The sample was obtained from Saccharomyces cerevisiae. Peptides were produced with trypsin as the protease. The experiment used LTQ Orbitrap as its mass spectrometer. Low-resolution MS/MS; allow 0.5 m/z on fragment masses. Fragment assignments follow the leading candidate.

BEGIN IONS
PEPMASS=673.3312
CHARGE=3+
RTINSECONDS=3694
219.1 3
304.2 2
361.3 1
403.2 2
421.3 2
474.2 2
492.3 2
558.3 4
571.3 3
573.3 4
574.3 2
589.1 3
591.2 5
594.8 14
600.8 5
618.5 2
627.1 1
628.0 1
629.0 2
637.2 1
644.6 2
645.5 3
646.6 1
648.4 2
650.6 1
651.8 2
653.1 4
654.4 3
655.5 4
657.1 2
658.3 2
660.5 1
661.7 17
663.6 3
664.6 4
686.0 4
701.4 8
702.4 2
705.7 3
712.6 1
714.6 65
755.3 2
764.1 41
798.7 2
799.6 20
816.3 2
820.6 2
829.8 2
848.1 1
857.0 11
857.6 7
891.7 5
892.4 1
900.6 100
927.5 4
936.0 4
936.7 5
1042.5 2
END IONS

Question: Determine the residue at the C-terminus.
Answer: K = lysine.

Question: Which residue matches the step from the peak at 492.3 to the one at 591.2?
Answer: Here the gap is 98.9, a match for valine (V) with its residue mass of 99.1.

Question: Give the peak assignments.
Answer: y17(2+) (900.6); y13(2+) (714.6); y14(2+) (764.1); y15(2+) (799.6); y6 (661.7); y17-18(3+) (594.8); y16(2+) (857.0); b6 (591.2); y17(3+) (600.8); y18(2+) (936.0); b6-18 (573.3); y12(2+) (686.0); b2 (219.1); y10(2+) (571.3); b5 (492.3); b6-18+i (574.3)

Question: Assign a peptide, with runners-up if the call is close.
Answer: FASDAVGNDTLEHGKDTIK
Conf.: 99%
Other candidates: -

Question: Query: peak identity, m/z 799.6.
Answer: m/z 799.6 = y15(2+); the last 15 residues (AVGNDTLEHGKDTIK), charge 2+.

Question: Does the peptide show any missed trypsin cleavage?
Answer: 1 altogether: after K15.